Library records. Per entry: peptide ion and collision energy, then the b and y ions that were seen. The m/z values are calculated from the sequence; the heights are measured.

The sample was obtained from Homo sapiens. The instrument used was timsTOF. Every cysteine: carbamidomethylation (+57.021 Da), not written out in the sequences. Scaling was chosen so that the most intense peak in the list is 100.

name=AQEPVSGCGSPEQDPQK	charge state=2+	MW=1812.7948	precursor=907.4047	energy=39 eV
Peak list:
329.146 ... 91% (b3)
372.224 ... 56% (y3)
426.198 ... 79% (b4)
487.251 ... 52% (y4)
525.267 ... 56% (b5)
612.299 ... 77% (b6)
669.320 ... 44% (b7)
744.352 ... 100% (y6)
829.351 ... 30% (b8)
841.405 ... 94% (y7)
928.437 ... 21% (y8)
973.404 ... 68% (b10)
985.458 ... 34% (y9)
1145.489 ... 27% (y10)
1202.511 ... 41% (y11)
1289.543 ... 35% (y12)
1327.558 ... 24% (b13)
1442.585 ... 31% (b14)
END

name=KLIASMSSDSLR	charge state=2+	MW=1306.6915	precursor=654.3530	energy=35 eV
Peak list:
242.186 ... 20% (b2)
288.203 ... 14% (y2)
355.270 ... 56% (b3)
375.235 ... 49% (y3)
426.307 ... 11% (b4)
490.262 ... 14% (y4)
513.340 ... 17% (b5)
577.294 ... 7% (y5)
644.380 ... 3% (b6)
664.326 ... 59% (y6)
731.412 ... 9% (b7)
795.367 ... 8% (y7)
818.444 ... 8% (b8)
882.399 ... 62% (y8)
933.471 ... 9% (b9)
953.436 ... 100% (y9)
1066.520 ... 60% (y10)
1133.587 ... 11% (b11)
1179.604 ... 15% (y11)
END

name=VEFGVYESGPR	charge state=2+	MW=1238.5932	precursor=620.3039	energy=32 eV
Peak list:
229.118 ... 51% (b2)
272.172 ... 34% (y2)
329.193 ... 44% (y3)
376.187 ... 36% (b3)
416.225 ... 46% (y4)
433.208 ... 96% (b4)
532.277 ... 45% (b5)
545.268 ... 54% (y5)
695.340 ... 30% (b6)
708.331 ... 100% (y6)
807.400 ... 65% (y7)
864.421 ... 96% (y8)
1011.489 ... 88% (y9)
1140.532 ... 15% (y10)
END

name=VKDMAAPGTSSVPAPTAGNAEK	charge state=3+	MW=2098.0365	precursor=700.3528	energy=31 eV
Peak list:
394.201 ... 98% (y8^2+)
478.246 ... 48% (y10^2+)
518.257 ... 52% (y5)
527.780 ... 40% (y11^2+)
545.275 ... 97% (b5)
571.296 ... 32% (y12^2+)
572.787 ... 44% (b12^2+)
589.294 ... 22% (y6)
616.312 ... 47% (b6)
690.342 ... 17% (y7)
705.358 ... 44% (b15^2+)
770.387 ... 17% (b8)
787.394 ... 51% (y8)
858.432 ... 67% (y9)
871.434 ... 35% (b9)
955.484 ... 100% (y10)
958.466 ... 39% (b10)
1045.498 ... 32% (b11)
1144.567 ... 14% (b12)
1312.657 ... 48% (b14)
END

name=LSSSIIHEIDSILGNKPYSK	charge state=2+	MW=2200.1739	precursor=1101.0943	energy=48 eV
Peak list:
375.187 ... 65% (b4)
494.261 ... 44% (y4)
622.356 ... 43% (y5)
738.414 ... 55% (b7)
906.504 ... 71% (y8)
1095.568 ... 100% (b10)
1408.768 ... 32% (b13)
END

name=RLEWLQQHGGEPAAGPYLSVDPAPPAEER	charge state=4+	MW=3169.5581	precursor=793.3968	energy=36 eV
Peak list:
301.151 ... 28% (y5^2+)
304.162 ... 23% (y2)
349.677 ... 96% (y6^2+)
433.722 ... 77% (y8^2+)
491.235 ... 48% (y9^2+)
546.291 ... 62% (b8^2+)
584.286 ... 33% (y11^2+)
601.294 ... 38% (y5)
667.834 ... 47% (b11^2+)
698.347 ... 100% (y6)
698.398 ... 13% (b5)
751.879 ... 41% (b13^2+)
769.384 ... 20% (y7)
770.886 ... 35% (y14^2+)
787.397 ... 32% (b14^2+)
815.908 ... 23% (b15^2+)
826.457 ... 30% (b6)
866.437 ... 57% (y8)
945.966 ... 49% (b17^2+)
981.464 ... 54% (y9)
983.481 ... 55% (y19^2+)
1002.508 ... 32% (b18^2+)
1046.024 ... 58% (b19^2+)
1080.532 ... 14% (y10)
1095.558 ... 36% (b20^2+)
1153.072 ... 86% (b21^2+)
1167.564 ... 27% (y11)
1205.617 ... 22% (b10)
1237.091 ... 43% (y24^2+)
1237.117 ... 13% (b23^2+)
1334.660 ... 33% (b11)
1502.750 ... 21% (b13)
END

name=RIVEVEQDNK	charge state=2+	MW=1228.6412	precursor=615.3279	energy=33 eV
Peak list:
261.156 ... 39% (y2)
369.261 ... 37% (b3)
376.183 ... 22% (y3)
498.303 ... 21% (b4)
504.241 ... 30% (y4)
597.372 ... 16% (b5)
633.284 ... 27% (y5)
726.414 ... 80% (b6)
732.352 ... 34% (y6)
854.473 ... 30% (b7)
861.395 ... 30% (y7)
969.500 ... 100% (b8)
1073.547 ... 33% (y9)
1083.543 ... 73% (b9)
END

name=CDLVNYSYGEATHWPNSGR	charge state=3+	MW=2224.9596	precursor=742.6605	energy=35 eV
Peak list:
276.065 ... 60% (b2)
358.677 ... 43% (y6^2+)
389.149 ... 55% (b3)
433.215 ... 25% (y4)
488.217 ... 31% (b4)
513.249 ... 34% (y9^2+)
530.268 ... 24% (y5)
577.771 ... 47% (y10^2+)
602.260 ... 15% (b5)
606.281 ... 34% (y11^2+)
687.813 ... 25% (y12^2+)
716.347 ... 28% (y6)
731.329 ... 24% (y13^2+)
755.817 ... 13% (b13^2+)
765.324 ... 24% (b6)
812.861 ... 100% (y14^2+)
853.406 ... 27% (y7)
869.882 ... 56% (y15^2+)
919.416 ... 48% (y16^2+)
954.454 ... 11% (y8)
975.958 ... 30% (y17^2+)
1015.419 ... 19% (b8)
1025.491 ... 16% (y9)
1033.472 ... 17% (y18^2+)
END

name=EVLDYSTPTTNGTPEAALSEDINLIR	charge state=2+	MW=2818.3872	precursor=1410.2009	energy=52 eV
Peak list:
515.330 ... 68% (y4)
620.293 ... 82% (b5)
628.414 ... 41% (y5)
743.441 ... 55% (y6)
808.372 ... 84% (b7)
959.516 ... 34% (y8)
1107.521 ... 100% (b10)
1143.637 ... 40% (y10)
1221.563 ... 45% (b11)
1379.633 ... 43% (b13)
1440.769 ... 75% (y13)
END

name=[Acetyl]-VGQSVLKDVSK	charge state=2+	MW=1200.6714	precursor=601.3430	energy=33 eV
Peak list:
414.198 ... 75% (b4)
513.267 ... 58% (b5)
576.335 ... 80% (y5)
626.351 ... 73% (b6)
689.419 ... 67% (y6)
788.488 ... 95% (y7)
1003.578 ... 19% (y9)
1055.573 ... 35% (b10)
1060.600 ... 100% (y10)
END

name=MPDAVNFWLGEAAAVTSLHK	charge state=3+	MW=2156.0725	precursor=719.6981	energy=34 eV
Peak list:
344.127 ... 100% (b3)
397.256 ... 36% (y3)
415.165 ... 27% (b4)
585.336 ... 89% (y5)
684.404 ... 92% (y6)
755.441 ... 64% (y7)
775.344 ... 80% (b7)
822.431 ... 53% (y15^2+)
826.478 ... 28% (y8)
871.965 ... 61% (y16^2+)
961.424 ... 43% (b8)
964.997 ... 43% (y18^2+)
1013.523 ... 47% (y19^2+)
1026.558 ... 40% (y10)
1083.579 ... 50% (y11)
1131.529 ... 91% (b10)
END